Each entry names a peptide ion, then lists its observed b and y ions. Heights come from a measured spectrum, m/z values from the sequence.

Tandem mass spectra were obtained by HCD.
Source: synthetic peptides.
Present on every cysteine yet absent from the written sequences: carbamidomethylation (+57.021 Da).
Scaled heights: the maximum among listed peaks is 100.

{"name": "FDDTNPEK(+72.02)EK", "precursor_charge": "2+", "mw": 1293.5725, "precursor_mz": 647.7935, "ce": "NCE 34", "mz": [147.113, 263.103, 276.155, 378.130, 476.271, 479.177, 702.367, 816.410, 917.457, 1032.484, 1147.511], "intensity": [39, 21, 17, 16, 27, 6, 100, 27, 21, 28, 22], "ion": ["y1+", "b2+", "y2+", "b3+", "y3+", "b4+", "y5+", "y6+", "y7+", "y8+", "y9+"]}

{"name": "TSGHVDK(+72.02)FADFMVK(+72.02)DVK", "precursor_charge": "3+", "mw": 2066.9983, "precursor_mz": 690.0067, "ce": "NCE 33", "mz": [147.113, 189.087, 246.181, 330.700, 361.208, 383.167, 396.220, 399.193, 469.754, 472.727, 482.236, 508.246, 561.324, 565.759, 597.263, 660.393, 791.433, 797.379, 938.502, 944.447, 1015.484, 1053.529, 1124.566, 1130.511, 1271.634, 1277.580, 1408.620], "intensity": [34, 4, 37, 3, 30, 17, 4, 32, 4, 10, 25, 8, 75, 15, 30, 84, 66, 100, 45, 38, 14, 65, 22, 49, 4, 9, 6], "ion": ["y1+", "b2+", "y2+", "y5++", "y3+", "b4+", "y6++", "b7++", "y7++", "b8++", "b5+", "b9++", "y4+", "b10++", "b6+", "y5+", "y6+", "b7+", "y7+", "b8+", "b9+", "y8+", "y9+", "b10+", "y10+", "b11+", "b12+"]}

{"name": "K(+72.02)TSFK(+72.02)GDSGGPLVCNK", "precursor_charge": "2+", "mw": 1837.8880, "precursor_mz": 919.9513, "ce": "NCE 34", "mz": [147.113, 261.156, 302.171, 389.203, 422.721, 536.271, 603.786, 736.388, 787.413, 844.435, 908.436, 931.467, 995.468, 1052.490, 1103.515, 1109.511, 1319.648], "intensity": [22, 42, 100, 79, 5, 25, 4, 14, 52, 34, 3, 3, 4, 4, 32, 8, 4], "ion": ["y1+", "y2+", "b2+", "b3+", "y8++", "b4+", "b11++", "b5+", "y7+", "y8+", "b7+", "y9+", "b8+", "b9+", "y11+", "b10+", "b12+"]}

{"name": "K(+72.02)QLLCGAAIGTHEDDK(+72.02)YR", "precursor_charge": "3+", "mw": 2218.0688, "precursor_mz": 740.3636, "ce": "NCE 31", "mz": [175.119, 329.182, 338.182, 442.266, 457.742, 517.731, 538.298, 542.795, 555.350, 653.325, 688.826, 724.344, 752.855, 768.352, 897.395, 914.476, 1009.984, 1022.986, 1034.454, 1084.582, 1192.523, 1305.607, 1376.644, 1447.681, 1504.703], "intensity": [60, 100, 4, 47, 3, 3, 20, 26, 5, 28, 8, 15, 26, 16, 5, 2, 2, 2, 22, 1, 21, 26, 7, 2, 7], "ion": ["y1+", "b2+", "y2+", "b3+", "b8++", "y7++", "y3+", "b10++", "b4+", "y4+", "y11++", "y12++", "y13++", "y5+", "y6+", "b8+", "y17++", "b17++", "y7+", "b10+", "y9+", "y10+", "y11+", "y12+", "y13+"]}

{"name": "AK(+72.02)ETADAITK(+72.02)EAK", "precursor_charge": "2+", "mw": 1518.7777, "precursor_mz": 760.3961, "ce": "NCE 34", "mz": [147.113, 218.150, 272.160, 347.193, 401.203, 502.251, 547.309, 573.288, 648.356, 832.477, 947.504, 1018.542, 1119.589, 1248.632], "intensity": [23, 18, 100, 9, 34, 11, 25, 3, 47, 30, 27, 32, 45, 49], "ion": ["y1+", "y2+", "b2+", "y3+", "b3+", "b4+", "y4+", "b5+", "y5+", "y7+", "y8+", "y9+", "y10+", "y11+"]}

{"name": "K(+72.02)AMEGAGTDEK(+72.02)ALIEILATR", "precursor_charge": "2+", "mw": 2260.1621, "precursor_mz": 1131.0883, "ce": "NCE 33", "mz": [175.119, 272.160, 276.167, 347.204, 403.201, 460.288, 532.244, 573.372, 589.265, 660.302, 702.414, 815.499, 928.583, 999.620, 1062.441, 1199.736, 1328.778, 1443.805, 1544.853, 1601.875, 1672.912, 1729.933, 1858.976, 1990.016], "intensity": [51, 94, 16, 44, 100, 44, 16, 40, 7, 9, 76, 54, 50, 64, 9, 45, 52, 54, 29, 89, 27, 61, 20, 15], "ion": ["y1+", "b2+", "y2+", "y3+", "b3+", "y4+", "b4+", "y5+", "b5+", "b6+", "y6+", "y7+", "y8+", "y9+", "b10+", "y10+", "y11+", "y12+", "y13+", "y14+", "y15+", "y16+", "y17+", "y18+"]}

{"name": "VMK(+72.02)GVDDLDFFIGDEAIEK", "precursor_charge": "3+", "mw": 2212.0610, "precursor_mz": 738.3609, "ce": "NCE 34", "mz": [147.113, 231.116, 276.155, 389.239, 409.192, 431.232, 437.729, 460.277, 488.254, 523.247, 587.322, 589.319, 702.349, 704.346, 761.368, 817.376, 874.452, 877.403, 930.460, 1021.520, 1045.487, 1168.589, 1192.555, 1283.615, 1339.624], "intensity": [8, 2, 17, 13, 1, 18, 2, 11, 10, 2, 13, 14, 7, 10, 100, 20, 52, 3, 5, 21, 31, 5, 9, 3, 1], "ion": ["y1+", "b2+", "y2+", "y3+", "b7++", "b3+", "y8++", "y4+", "b4+", "b9++", "b5+", "y5+", "b6+", "y6+", "y7+", "b7+", "y8+", "b15++", "b8+", "y9+", "b9+", "y10+", "b10+", "y11+", "b11+"]}

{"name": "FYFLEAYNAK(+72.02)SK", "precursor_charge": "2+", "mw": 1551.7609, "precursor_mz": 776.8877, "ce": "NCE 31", "mz": [147.113, 234.145, 311.139, 427.224, 434.261, 458.207, 505.298, 619.341, 700.334, 703.835, 771.371, 782.404, 853.441, 982.484, 1095.568, 1242.636, 1319.631, 1405.700], "intensity": [9, 21, 100, 1, 25, 33, 17, 26, 1, 1, 4, 29, 43, 56, 28, 16, 1, 1], "ion": ["y1+", "y2+", "b2+", "y7++", "y3+", "b3+", "y4+", "y5+", "b5+", "b11++", "b6+", "y6+", "y7+", "y8+", "y9+", "y10+", "b10+", "y11+"]}